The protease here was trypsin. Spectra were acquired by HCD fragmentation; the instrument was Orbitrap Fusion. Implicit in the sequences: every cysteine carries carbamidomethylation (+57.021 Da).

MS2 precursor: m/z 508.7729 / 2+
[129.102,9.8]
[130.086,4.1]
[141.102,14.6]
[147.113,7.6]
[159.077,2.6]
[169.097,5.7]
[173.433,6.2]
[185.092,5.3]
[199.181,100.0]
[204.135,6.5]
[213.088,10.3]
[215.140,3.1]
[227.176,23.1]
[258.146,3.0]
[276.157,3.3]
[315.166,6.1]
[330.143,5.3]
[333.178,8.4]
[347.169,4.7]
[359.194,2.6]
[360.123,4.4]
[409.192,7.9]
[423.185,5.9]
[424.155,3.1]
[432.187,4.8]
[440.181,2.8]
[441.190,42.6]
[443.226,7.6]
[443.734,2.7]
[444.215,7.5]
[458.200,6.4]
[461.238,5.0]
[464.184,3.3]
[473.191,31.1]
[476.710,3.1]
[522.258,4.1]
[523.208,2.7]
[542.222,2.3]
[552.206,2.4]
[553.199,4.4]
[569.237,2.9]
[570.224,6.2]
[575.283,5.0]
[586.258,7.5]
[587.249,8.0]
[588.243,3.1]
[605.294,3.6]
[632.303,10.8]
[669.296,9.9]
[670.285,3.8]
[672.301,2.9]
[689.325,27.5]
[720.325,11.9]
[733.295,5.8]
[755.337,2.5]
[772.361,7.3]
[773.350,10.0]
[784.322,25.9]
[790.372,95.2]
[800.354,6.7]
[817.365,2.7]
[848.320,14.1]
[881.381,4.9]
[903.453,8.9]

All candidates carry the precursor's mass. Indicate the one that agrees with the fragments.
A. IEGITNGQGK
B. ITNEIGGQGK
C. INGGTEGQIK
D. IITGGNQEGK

D = IITGGNQEGK.

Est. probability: 99%
Assigned peaks: 199.18 a2, 790.37 y8, 689.33 y7, 227.18 b2, 632.30 y6, 773.35 y8-NH3, 129.10 y1-H2O, 903.45 y9, 333.18 y3, 443.23 y4-H2O, 147.11 y1, 444.22 y4-NH3, 772.36 y8-H2O, 204.14 y2, 315.17 y3-H2O, 330.14 internal TGGN, 575.28 y5, 461.24 y4, 130.09 y1-NH3, 215.14 internal IT, 672.30 y7-NH3, 159.08 internal TG